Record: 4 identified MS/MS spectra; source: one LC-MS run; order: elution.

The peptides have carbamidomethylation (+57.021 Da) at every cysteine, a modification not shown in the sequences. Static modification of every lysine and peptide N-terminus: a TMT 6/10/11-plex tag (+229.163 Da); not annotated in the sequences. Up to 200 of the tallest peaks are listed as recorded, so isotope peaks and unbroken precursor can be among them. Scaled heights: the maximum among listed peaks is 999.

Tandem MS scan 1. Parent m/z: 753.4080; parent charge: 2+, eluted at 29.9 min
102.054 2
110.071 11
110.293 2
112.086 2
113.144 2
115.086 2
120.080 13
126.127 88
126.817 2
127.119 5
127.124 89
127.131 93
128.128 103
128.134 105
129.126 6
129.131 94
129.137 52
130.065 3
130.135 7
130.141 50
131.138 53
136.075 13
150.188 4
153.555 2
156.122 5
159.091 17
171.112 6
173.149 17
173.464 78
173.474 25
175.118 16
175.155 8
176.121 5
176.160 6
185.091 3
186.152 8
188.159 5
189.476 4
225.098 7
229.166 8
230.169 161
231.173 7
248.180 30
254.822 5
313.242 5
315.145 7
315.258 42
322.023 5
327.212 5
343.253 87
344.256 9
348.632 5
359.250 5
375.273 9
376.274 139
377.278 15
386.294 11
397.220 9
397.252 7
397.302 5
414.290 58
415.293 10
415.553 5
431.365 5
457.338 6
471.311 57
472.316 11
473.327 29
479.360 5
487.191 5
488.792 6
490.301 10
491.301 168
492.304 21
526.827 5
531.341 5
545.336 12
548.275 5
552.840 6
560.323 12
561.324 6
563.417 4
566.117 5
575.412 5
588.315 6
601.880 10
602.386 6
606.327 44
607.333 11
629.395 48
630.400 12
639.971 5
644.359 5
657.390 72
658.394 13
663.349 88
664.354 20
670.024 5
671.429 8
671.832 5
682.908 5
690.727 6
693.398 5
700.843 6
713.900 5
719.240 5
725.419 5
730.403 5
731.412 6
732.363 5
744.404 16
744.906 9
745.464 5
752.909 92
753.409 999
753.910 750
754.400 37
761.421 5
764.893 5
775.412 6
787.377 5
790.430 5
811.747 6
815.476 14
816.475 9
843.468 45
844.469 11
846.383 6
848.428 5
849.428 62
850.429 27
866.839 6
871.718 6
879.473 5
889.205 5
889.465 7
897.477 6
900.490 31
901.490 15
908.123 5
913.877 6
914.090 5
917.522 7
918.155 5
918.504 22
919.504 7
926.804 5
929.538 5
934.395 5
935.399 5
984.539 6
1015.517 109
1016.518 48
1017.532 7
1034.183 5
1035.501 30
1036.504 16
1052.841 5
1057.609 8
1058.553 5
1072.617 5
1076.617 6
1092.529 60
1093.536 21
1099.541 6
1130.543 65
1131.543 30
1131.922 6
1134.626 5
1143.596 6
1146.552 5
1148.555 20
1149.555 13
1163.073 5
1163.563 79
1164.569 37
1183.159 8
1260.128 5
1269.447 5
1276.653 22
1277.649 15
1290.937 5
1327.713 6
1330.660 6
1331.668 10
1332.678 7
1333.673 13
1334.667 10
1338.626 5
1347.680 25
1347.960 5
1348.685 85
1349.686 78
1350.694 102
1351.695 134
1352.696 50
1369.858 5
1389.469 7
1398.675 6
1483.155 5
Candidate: LAGWWGN[Deamidated]DK (99%)
Chemical formula: C65[13C]8H106N14[15N]2O18; Backbone bonds with an ion: 8 of 8; Taxon: Chaetomium thermophilum
Ion assignments: y1 (376.27), y2 (491.30), y3 (606.33), y4 (663.35), y5 (849.43), y6 (1035.50), y7 (1092.53), y8 (1163.56), b1 (343.25), b2 (414.29), b3 (471.31), b4 (657.39), b5 (843.47), b6 (900.49), b7 (1015.52), b8 (1130.54), y1-17 (359.25), y3-18 (588.32), a1 (315.26), a2 (386.29), a4 (629.40), a5 (815.48), precursor-18^2+ (744.40), precursor^2+ (753.41), int(AGW) (315.15), Imm-W (159.09), intact tag (230.17), tag reporter (126.13), tag reporter (127.12), tag reporter (127.12), tag reporter (127.13), tag reporter (128.13), tag reporter (128.13), tag reporter (129.13), tag reporter (129.13), tag reporter (129.14), tag reporter (130.14), tag reporter (130.14), tag reporter (131.14), intact tag isotope (231.17), b1 isotope (344.26), y1 isotope (377.28), b2 isotope (415.29), b3 isotope (472.32), y2 isotope (492.30), y3 isotope (607.33), a4 isotope (630.40), b4 isotope (658.39), y4 isotope (664.35), precursor-18^2+ isotope (744.91), precursor^2+ isotope (753.91), a5 isotope (816.48), b5 isotope (844.47), y5 isotope (850.43), b6 isotope (901.49), b7 isotope (1016.52), y6 isotope (1036.50), y7 isotope (1093.54), b8 isotope (1131.54), y8 isotope (1164.57)

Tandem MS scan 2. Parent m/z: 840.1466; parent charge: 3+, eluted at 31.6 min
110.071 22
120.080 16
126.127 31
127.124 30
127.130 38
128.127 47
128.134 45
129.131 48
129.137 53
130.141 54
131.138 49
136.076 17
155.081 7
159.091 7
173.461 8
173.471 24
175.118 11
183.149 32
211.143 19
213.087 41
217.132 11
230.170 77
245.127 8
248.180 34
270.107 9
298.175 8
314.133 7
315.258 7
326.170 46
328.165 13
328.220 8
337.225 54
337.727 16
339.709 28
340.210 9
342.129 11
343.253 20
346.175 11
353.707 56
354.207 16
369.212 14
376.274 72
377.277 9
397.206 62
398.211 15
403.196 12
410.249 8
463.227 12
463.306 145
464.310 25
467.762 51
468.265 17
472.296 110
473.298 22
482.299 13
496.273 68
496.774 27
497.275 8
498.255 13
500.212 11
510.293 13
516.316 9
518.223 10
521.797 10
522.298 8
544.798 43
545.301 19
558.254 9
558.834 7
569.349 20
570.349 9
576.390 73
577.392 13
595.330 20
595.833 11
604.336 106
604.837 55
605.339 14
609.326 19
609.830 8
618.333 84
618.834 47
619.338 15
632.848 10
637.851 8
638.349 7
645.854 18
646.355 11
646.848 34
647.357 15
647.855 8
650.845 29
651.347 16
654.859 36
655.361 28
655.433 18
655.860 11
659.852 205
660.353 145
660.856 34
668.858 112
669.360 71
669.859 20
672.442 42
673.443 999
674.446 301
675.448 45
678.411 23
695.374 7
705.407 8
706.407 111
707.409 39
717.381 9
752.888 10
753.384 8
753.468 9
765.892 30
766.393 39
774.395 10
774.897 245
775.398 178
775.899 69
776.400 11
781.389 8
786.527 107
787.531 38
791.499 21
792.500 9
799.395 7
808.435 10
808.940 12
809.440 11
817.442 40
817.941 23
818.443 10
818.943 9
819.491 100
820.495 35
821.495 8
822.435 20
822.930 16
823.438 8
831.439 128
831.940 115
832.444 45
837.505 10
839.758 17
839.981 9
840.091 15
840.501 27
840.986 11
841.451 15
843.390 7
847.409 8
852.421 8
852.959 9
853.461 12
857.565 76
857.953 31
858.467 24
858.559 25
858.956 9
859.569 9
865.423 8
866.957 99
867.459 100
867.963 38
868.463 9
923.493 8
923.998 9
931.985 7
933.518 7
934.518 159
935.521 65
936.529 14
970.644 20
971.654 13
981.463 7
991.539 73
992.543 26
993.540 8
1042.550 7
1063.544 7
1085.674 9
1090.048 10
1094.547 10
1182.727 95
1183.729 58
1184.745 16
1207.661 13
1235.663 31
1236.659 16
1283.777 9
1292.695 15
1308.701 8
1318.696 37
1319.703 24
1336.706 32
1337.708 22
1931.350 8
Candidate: LEPHLN[Deamidated]GPFTPDLAIPLSK (99%)
Chemical formula: C112[13C]8H190N24[15N]2O32; Backbone bonds with an ion: 18 of 18; Taxon: Chaetomium thermophilum
Ion assignments: y1 (376.27), y2 (463.31), y3 (576.39), y4 (673.44), y4^2+ (337.23), y5 (786.53), y6 (857.57), y7 (970.64), y8 (1085.67), y9 (1182.73), y10 (1283.78), b1 (343.25), b2 (472.30), b3 (569.35), b4 (706.41), b4^2+ (353.71), b5 (819.49), b5^2+ (410.25), b6 (934.52), b6^2+ (467.76), b7 (991.54), b7^2+ (496.27), b8^2+ (544.80), b9 (1235.66), b9^2+ (618.33), b10 (1336.71), b10^2+ (668.86), b11^2+ (717.38), b12^2+ (774.90), b13^2+ (831.44), b14^2+ (866.96), b15^2+ (923.49), y4-18 (655.43), y4-18^2+ (328.22), b9-18^2+ (609.33), b10-18 (1318.70), b10-18^2+ (659.85), b12-18^2+ (765.89), b13-18^2+ (822.44), b14-18^2+ (857.95), a1 (315.26), a4 (678.41), a5 (791.50), a9 (1207.66), int(GP) (155.08), int(IP-28) (183.15), int(IP) (211.14), int(PD) (213.09), int(PF-28) (217.13), int(PF) (245.13), int(N[Deamidated]GP) (270.11), int(PLS) (298.18), int(TPD) (314.13), int(PDL) (326.17), int(PFT-18) (328.17), int(PFT) (346.18), int(PDLA) (397.21), int(GPFT) (403.20), int(PHLN[Deamidated]) (463.23), int(PDLAI) (510.29), int(PFTPD) (558.25), Imm-H (110.07), Imm-F (120.08), intact tag (230.17), tag reporter (126.13), tag reporter (127.12), tag reporter (127.13), tag reporter (128.13), tag reporter (128.13), tag reporter (129.13), tag reporter (129.14), tag reporter (130.14), tag reporter (131.14), y4^2+ isotope (337.73), b4^2+ isotope (354.21), y1 isotope (377.28), int(PDLA) isotope (398.21), y2 isotope (464.31), b6^2+ isotope (468.27), b2 isotope (473.30), b7^2+ isotope (496.77), b7^2+ 2nd isotope (497.28), b8^2+ isotope (545.30), b3 isotope (570.35), y3 isotope (577.39), b9-18^2+ isotope (609.83), b9^2+ isotope (618.83), b9^2+ 2nd isotope (619.34), b10-18^2+ isotope (660.35), b10-18^2+ 2nd isotope (660.86), b10^2+ isotope (669.36), b10^2+ 2nd isotope (669.86), y4 isotope (674.45), y4 2nd isotope (675.45), b4 isotope (707.41), b12-18^2+ isotope (766.39), b12^2+ isotope (775.40), b12^2+ 2nd isotope (775.90), b12^2+ 3rd isotope (776.40), y5 isotope (787.53), a5 isotope (792.50), b5 isotope (820.50), b5 2nd isotope (821.50), b13-18^2+ isotope (822.93), b13-18^2+ 2nd isotope (823.44), b13^2+ isotope (831.94), b13^2+ 2nd isotope (832.44), b14^2+ isotope (867.46), b14^2+ 2nd isotope (867.96), b14^2+ 3rd isotope (868.46), b15^2+ isotope (924.00), b6 isotope (935.52), b6 2nd isotope (936.53), y7 isotope (971.65), b7 isotope (992.54), b7 2nd isotope (993.54), y9 isotope (1183.73), b9 isotope (1236.66), b10-18 isotope (1319.70), b10 isotope (1337.71)

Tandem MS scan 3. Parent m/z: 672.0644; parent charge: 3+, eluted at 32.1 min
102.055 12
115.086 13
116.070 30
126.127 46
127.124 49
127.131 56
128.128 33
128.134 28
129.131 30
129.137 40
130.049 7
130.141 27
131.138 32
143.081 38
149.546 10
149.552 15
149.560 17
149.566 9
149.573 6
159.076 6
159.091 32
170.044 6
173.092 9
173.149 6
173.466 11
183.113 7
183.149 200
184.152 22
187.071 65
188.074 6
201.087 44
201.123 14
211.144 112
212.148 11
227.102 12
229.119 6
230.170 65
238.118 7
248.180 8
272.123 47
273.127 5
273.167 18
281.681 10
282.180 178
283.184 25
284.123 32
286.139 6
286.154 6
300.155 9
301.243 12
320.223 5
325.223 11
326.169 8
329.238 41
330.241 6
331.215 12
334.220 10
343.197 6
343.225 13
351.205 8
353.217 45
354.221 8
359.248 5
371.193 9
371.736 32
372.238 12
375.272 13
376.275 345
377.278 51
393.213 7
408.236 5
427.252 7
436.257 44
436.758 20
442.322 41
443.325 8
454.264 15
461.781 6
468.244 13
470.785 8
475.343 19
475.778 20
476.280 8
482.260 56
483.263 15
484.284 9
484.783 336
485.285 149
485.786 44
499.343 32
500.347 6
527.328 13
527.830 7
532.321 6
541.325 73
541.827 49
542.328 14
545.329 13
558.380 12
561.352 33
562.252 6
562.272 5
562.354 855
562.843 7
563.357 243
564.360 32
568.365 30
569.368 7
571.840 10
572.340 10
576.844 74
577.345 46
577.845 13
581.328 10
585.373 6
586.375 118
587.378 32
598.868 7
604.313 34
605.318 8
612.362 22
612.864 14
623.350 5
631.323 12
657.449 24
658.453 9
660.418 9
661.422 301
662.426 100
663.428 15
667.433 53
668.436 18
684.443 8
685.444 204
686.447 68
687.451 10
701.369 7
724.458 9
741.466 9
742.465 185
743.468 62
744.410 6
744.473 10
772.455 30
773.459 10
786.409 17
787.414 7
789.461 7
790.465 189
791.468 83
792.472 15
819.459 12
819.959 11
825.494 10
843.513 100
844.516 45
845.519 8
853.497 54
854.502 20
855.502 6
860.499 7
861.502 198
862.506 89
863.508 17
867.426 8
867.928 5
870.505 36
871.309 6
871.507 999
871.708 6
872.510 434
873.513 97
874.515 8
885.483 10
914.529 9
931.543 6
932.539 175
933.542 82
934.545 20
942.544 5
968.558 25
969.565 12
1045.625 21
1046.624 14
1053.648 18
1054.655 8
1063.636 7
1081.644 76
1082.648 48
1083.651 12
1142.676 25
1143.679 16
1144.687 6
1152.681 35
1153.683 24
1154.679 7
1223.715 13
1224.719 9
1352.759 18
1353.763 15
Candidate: VLGSVGEPIAAEVWK with an M+1 precursor (99%)
Chemical formula: C88[13C]8H155N19[15N]2O25; Backbone bonds with an ion: 14 of 14; Taxon: Chaetomium thermophilum
Ion assignments: y1 (376.28), y2 (562.35), y2^2+ (281.68), y3 (661.42), y3^2+ (331.22), y4 (790.47), y5 (861.50), y6 (932.54), y7 (1045.63), y8 (1142.68), y8^2+ (571.84), b1 (329.24), b2 (442.32), b3 (499.34), b4 (586.38), b5 (685.44), b6 (742.47), b7 (871.51), b8 (968.56), b9 (1081.64), b10 (1152.68), b11 (1223.72), b12 (1352.76), y1-17 (359.25), y2-17 (545.33), y2-17^2+ (273.17), y4-18 (772.46), y6-18 (914.53), b4-18 (568.37), b5-18 (667.43), b6-18 (724.46), b7-18 (853.50), b9-18 (1063.64), a1 (301.24), a4 (558.38), a5 (657.45), a7 (843.51), a9 (1053.65), int(AA-28) (115.09), int(AA) (143.08), int(GE-28) (159.08), int(AE-28) (173.09), int(PI-28) (183.15), int(GE) (187.07), int(AE) (201.09), int(EV-28) (201.12), int(PI) (211.14), int(EP) (227.10), int(EV) (229.12), int(AAE) (272.12), int(PIA) (282.18), int(GEP) (284.12), int(VGE) (286.14), int(VW) (286.15), int(AEV) (300.16), int(PIAA) (353.22), int(AAEV) (371.19), int(PIAAE) (482.26), int(PIAAEV) (581.33), Imm-E (102.06), Imm-W (159.09), intact tag (230.17), tag reporter (126.13), tag reporter (127.12), tag reporter (127.13), tag reporter (128.13), tag reporter (128.13), tag reporter (129.13), tag reporter (129.14), tag reporter (130.14), tag reporter (131.14), int(PI-28) isotope (184.15), int(GE) isotope (188.07), int(PI) isotope (212.15), int(AAE) isotope (273.13), int(PIA) isotope (283.18), b1 isotope (330.24), int(PIAA) isotope (354.22), y1 isotope (377.28), b2 isotope (443.33), int(PIAAE) isotope (483.26), b3 isotope (500.35), y2 isotope (563.36), y2 2nd isotope (564.36), b4-18 isotope (569.37), y8^2+ isotope (572.34), b4 isotope (587.38), a5 isotope (658.45), y3 isotope (662.43), y3 2nd isotope (663.43), b5-18 isotope (668.44), b5 isotope (686.45), b5 2nd isotope (687.45), b6 isotope (743.47), b6 2nd isotope (744.47), y4-18 isotope (773.46), y4 isotope (791.47), y4 2nd isotope (792.47), a7 isotope (844.52), a7 2nd isotope (845.52), b7-18 isotope (854.50), b7-18 2nd isotope (855.50), y5 isotope (862.51), y5 2nd isotope (863.51), b7 isotope (872.51), b7 2nd isotope (873.51), b7 3rd isotope (874.52), y6 isotope (933.54), y6 2nd isotope (934.55), b8 isotope (969.57), y7 isotope (1046.62), a9 isotope (1054.66), b9 isotope (1082.65), b9 2nd isotope (1083.65), y8 isotope (1143.68), y8 2nd isotope (1144.69), b10 isotope (1153.68), b10 2nd isotope (1154.68), b11 isotope (1224.72), b12 isotope (1353.76)

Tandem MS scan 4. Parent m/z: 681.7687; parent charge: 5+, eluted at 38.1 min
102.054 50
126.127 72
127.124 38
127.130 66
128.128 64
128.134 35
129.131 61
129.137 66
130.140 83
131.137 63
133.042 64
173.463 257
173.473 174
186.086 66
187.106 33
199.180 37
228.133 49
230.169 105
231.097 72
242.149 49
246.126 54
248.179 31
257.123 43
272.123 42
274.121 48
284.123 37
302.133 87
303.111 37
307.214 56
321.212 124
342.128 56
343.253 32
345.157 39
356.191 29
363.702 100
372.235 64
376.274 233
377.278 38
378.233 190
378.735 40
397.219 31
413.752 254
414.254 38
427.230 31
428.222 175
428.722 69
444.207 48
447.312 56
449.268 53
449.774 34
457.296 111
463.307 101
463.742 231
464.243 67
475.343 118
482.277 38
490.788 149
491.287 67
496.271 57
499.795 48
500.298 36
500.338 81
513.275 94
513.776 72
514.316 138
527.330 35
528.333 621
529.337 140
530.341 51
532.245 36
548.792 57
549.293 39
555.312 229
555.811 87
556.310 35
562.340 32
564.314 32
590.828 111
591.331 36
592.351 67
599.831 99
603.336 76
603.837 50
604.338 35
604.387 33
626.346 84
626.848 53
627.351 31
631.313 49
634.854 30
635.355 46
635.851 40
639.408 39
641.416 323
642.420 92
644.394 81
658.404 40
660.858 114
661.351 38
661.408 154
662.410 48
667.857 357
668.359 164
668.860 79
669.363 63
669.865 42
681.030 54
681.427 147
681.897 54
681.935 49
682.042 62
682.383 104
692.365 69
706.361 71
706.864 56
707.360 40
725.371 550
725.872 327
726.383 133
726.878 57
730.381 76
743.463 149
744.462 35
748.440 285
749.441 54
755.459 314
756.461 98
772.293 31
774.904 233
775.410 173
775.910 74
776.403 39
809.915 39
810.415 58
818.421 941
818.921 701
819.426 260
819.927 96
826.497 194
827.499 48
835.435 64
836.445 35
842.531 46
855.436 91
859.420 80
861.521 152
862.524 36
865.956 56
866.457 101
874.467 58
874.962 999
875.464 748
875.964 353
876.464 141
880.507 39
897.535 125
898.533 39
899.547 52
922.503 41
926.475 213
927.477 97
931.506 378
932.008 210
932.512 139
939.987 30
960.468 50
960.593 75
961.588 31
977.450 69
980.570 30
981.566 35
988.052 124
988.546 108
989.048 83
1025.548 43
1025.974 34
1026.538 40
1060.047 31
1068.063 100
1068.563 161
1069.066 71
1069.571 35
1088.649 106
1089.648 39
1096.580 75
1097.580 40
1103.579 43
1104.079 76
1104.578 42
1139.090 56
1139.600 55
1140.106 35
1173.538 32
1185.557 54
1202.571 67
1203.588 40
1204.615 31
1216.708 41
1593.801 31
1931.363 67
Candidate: INAINAATEAACLILSVDETIRNEESK with an M+1 precursor (99%)
Chemical formula: C139[13C]8H249N37[15N]2O50S; Backbone bonds with an ion: 23 of 26; Taxon: Chaetomium thermophilum
Ion assignments: y1 (376.27), y2 (463.31), y3 (592.35), y5 (835.44), y6^2+ (496.27), y8^2+ (603.34), y9^2+ (667.86), y10^2+ (725.37), y11^2+ (774.90), y12^2+ (818.42), y13^2+ (874.96), y14^2+ (931.51), y15^2+ (988.05), y16^2+ (1068.06), y17^2+ (1103.58), y18^2+ (1139.09), b1 (343.25), b2 (457.30), b3 (528.33), b4 (641.42), b5 (755.46), b6 (826.50), b7 (897.54), y12-17^2+ (809.92), y13-18^2+ (865.96), y13-17^2+ (866.46), y14-18^2+ (922.50), b7-17 (880.51), b8-18 (980.57), a3 (500.34), int(NA) (186.09), int(SV) (187.11), int(IN) (228.13), int(TE) (231.10), int(CL-28) (246.13), int(NAA) (257.12), int(EAA) (272.12), int(CL) (274.12), int(ATE-18) (284.12), int(ATE) (302.13), int(AAC) (303.11), int(ACL) (345.16), int(IRNE) (513.28), Imm-E (102.05), Imm-C(cam) (133.04), intact tag (230.17), tag reporter (126.13), tag reporter (127.12), tag reporter (127.13), tag reporter (128.13), tag reporter (128.13), tag reporter (129.13), tag reporter (129.14), tag reporter (130.14), tag reporter (131.14), y1 isotope (377.28), b3 isotope (529.34), b3 2nd isotope (530.34), y8^2+ isotope (603.84), y8^2+ 2nd isotope (604.34), b4 isotope (642.42), y9^2+ isotope (668.36), y9^2+ 2nd isotope (668.86), y9^2+ 3rd isotope (669.36), y10^2+ isotope (725.87), b5 isotope (756.46), y11^2+ isotope (775.41), y11^2+ 2nd isotope (775.91), y12-17^2+ isotope (810.42), y12^2+ isotope (818.92), y12^2+ 2nd isotope (819.43), y12^2+ 3rd isotope (819.93), b6 isotope (827.50), y5 isotope (836.45), y13^2+ isotope (875.46), y13^2+ 2nd isotope (875.96), y13^2+ 3rd isotope (876.46), b7 isotope (898.53), y14^2+ isotope (932.01), y14^2+ 2nd isotope (932.51), b8-18 isotope (981.57), y15^2+ isotope (988.55), y15^2+ 2nd isotope (989.05), y16^2+ isotope (1068.56), y16^2+ 2nd isotope (1069.07), y16^2+ 3rd isotope (1069.57), y17^2+ isotope (1104.08), y17^2+ 2nd isotope (1104.58), y18^2+ isotope (1139.60), y18^2+ 2nd isotope (1140.11)

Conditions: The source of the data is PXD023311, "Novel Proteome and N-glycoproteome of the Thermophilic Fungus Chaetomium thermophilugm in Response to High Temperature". In terms of species, the sample is from Thermochaetoides thermophila. Experimental condition: strain: CGMCC 3.17990; material: mycelium; medium: CCM medium; time: 3 days growth; temperature: 30, 50 and 55 °C mixed in one TMT set; fraction: 7. Cleaved with trypsin. Acquisition: HCD on Q Exactive Plus.